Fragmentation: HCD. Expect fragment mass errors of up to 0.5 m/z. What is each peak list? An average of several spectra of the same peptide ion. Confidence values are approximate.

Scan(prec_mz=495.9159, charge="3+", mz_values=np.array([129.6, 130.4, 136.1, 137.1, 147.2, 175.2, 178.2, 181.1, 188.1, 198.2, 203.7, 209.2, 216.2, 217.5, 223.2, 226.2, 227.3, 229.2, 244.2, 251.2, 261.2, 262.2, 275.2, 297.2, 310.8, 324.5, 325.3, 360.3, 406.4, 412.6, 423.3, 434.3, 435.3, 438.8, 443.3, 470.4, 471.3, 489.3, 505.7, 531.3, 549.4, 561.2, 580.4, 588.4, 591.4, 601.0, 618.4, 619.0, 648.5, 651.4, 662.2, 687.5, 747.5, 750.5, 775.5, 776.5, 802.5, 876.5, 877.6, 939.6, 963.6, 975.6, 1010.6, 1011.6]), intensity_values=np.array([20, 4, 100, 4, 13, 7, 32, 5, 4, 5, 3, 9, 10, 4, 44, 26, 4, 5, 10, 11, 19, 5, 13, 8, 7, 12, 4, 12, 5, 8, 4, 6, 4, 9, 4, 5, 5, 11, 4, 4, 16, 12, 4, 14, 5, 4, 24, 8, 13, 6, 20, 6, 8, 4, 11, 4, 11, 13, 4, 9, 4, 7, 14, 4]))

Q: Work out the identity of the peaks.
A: {"y_1": 147.2, "y_2": 261.2, "y_3": 360.3, "y_4": 489.3, "y_5": 588.4, "y_6": 687.5, "y_7": 802.5, "y_8": 939.6, "y_8²⁺": 470.4, "y_9": 1010.6, "y_11²⁺": 618.4, "y_11³⁺": 412.6, "y_12²⁺": 662.2, "b_2": 251.2, "y_2-NH3": 244.2, "y_4-H2O": 471.3, "a_2": 223.2, "immonium Y": 136.1, "y_9 iso1": 1011.6}

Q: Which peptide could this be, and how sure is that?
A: YSPQAHDVVEVNK 0.99

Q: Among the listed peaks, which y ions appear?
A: y1, y2, y3, y4, y5, y6, y7, y8, y9, y11 and y12.